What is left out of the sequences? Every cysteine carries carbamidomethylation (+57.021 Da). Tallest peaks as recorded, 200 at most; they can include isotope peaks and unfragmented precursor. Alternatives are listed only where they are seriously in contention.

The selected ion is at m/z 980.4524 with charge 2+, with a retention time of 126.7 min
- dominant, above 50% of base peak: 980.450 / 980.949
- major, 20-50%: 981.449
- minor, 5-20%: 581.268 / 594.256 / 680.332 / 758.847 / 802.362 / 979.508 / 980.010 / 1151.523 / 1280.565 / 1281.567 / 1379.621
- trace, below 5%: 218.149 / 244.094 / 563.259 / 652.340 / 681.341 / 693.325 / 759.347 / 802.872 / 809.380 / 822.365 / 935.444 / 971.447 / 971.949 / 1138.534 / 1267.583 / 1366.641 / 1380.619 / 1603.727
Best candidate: GGEISHVESEIEVSCEAK
Est. probability: 99%
Could also be: n/a
Elemental formula: C80H130N22O33S
Monoisotopic mass: 1958.8891 Da
Matched intensity: 96%
Backbone bonds with an ion: 11 of 17
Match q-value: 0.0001
Species: Pseudomonas putida
Stretches of unproven order: G1-E3, S9-E10, S14-E16, A17-K18
Peak assignments: 980.450 -> prec++ | 980.949 -> prec++ isotope | 981.449 -> prec++ 2nd isotope | 1280.565 -> y11 | 680.332 -> b7 | 594.256 -> y5 | 1281.567 -> y11 isotope | 1379.621 -> y12 | 802.362 -> y14++ | 1151.523 -> y10 | 581.268 -> b6 | 758.847 -> y13++ | 1380.619 -> y12 isotope | 809.380 -> b8 | 218.149 -> y2 | 971.949 -> prec-NH3++ | 1366.641 -> b13 | 971.447 -> prec-H2O++ | 1603.727 -> y14 | 244.094 -> b3 | 822.365 -> y7 | 759.347 -> y13++ isotope | 693.325 -> y6 | 563.259 -> b6-H2O | 1138.534 -> b11 | 681.341 -> b7 isotope | 652.340 -> a7 | 1267.583 -> b12 | 935.444 -> y8

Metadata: Species of origin: Pseudomonas putida KT2440. The proteins underwent trypsin digestion. Instrument for these spectra: LTQ Orbitrap XL.